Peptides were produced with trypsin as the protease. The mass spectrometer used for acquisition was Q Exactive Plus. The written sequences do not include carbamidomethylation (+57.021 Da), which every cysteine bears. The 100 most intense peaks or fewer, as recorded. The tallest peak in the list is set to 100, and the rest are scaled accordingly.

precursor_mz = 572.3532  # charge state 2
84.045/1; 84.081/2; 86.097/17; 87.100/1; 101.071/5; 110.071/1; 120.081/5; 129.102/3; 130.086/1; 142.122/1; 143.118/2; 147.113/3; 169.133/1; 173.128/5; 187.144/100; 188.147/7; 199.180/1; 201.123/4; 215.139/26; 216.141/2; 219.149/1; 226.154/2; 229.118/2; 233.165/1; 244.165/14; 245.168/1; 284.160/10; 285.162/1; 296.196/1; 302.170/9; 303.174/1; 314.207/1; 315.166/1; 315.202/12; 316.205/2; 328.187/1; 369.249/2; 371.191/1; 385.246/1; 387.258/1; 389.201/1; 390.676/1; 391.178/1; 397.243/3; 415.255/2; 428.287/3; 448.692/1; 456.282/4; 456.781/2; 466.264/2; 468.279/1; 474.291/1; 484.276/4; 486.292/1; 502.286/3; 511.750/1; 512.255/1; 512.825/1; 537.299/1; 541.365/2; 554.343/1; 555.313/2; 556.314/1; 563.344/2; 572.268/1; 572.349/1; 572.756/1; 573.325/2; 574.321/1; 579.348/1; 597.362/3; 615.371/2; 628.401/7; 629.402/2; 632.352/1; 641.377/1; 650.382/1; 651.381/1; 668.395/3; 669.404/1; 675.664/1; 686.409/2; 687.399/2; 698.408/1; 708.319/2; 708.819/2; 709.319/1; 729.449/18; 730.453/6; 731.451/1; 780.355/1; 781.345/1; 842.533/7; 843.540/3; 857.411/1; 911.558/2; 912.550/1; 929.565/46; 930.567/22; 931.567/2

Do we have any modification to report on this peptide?
Nope.

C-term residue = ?
K (lysine).

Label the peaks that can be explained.
ion	m/z
y1+ +K	147.113
y2+ +P	244.165
y3+ +A	315.202
y4+ +I	428.287
y5+ +L	541.365
y6+ +S	628.401
y7+ +T	729.449
y8+ +L	842.533
y9+ +S	929.565
b2+ +TL	215.139
b3+ +S	302.170
b4+ +L	415.255
y1-H2O+	129.102
y1-NH3+	130.086
y2-H2O+	226.154
y9-H2O+	911.558
y9-H2O++	456.282
y10-H2O++	512.825
b3-H2O+	284.160
b4-H2O+	397.243
b7-H2O+	698.408
a2+	187.144
a4+	387.258
prec-H2O++	563.344
prec++	572.349
internal-LS-CO	173.128
internal-LS	201.123
internal-LSL-H2O	296.196
internal-LSL	314.207
internal-SLIA	385.246
internal-SLTS	389.201
imm K-NH3	84.081
imm L/I	86.097
imm L/I isotope	87.100
a2+ isotope	188.147
b2+ isotope	216.141
y2+ isotope	245.168
b3-H2O+ isotope	285.162
b3+ isotope	303.174
y3+ isotope	316.205
y9-H2O++ isotope	456.781
y6+ isotope	629.402
y7+ isotope	730.453
y7+ 2nd isotope	731.451
y8+ isotope	843.540
y9+ isotope	930.567
y9+ 2nd isotope	931.567

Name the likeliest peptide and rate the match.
{"TLSLTSLIAPK": "confident"}

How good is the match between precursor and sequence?
The expected m/z is 572.3528, making the error +0.7 ppm.

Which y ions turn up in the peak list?
y1, y2, y3, y4, y5, y6, y7, y8 and y9.

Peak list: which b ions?
b2, b3 and b4.